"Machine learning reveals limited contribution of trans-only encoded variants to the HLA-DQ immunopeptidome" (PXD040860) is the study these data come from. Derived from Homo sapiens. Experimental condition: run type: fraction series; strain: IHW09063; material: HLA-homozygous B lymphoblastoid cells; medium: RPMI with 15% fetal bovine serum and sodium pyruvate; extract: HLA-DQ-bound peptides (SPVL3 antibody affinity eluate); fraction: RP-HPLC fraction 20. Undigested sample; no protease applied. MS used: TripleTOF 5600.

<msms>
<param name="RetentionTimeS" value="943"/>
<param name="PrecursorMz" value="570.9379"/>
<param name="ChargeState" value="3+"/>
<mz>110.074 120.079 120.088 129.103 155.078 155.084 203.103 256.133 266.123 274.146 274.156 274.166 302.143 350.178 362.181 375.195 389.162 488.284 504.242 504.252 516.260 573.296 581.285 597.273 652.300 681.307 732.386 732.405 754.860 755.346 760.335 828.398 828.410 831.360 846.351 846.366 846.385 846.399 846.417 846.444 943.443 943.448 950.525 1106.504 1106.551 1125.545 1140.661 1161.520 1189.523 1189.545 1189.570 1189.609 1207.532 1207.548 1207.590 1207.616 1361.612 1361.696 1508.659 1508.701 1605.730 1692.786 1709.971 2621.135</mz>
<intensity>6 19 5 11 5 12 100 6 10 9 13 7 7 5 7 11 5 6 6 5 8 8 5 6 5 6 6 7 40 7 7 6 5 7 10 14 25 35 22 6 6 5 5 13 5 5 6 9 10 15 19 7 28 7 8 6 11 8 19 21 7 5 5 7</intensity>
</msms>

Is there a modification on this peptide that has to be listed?
No reportable modification.

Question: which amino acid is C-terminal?
That is serine (S).

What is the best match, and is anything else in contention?
GHAHLGTGDPYTPGFPS
Match probability: 99%

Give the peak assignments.
| m/z | ion |
|---|---|
| 203.103 | y_2 |
| 350.178 | y_3 |
| 504.242 | y_5 |
| 266.123 | b_3 |
| 516.260 | b_5 |
| 573.296 | b_6 |
| 846.385 | b_9 |
| 943.443 | b_10 |
| 1106.504 | b_11 |
| 1207.548 | b_12 |
| 1361.612 | b_14 |
| 681.307 | b_14(2+) |
| 1508.701 | b_15 |
| 754.860 | b_15(2+) |
| 1605.730 | b_16 |
| 828.398 | b_9-18 |
| 1189.545 | b_12-18 |
| 155.084 | int(PG) |
| 256.133 | int(TPG) |
| 110.074 | imm. H |
| 120.079 | imm. F |

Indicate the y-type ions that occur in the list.
y2, y3 and y5.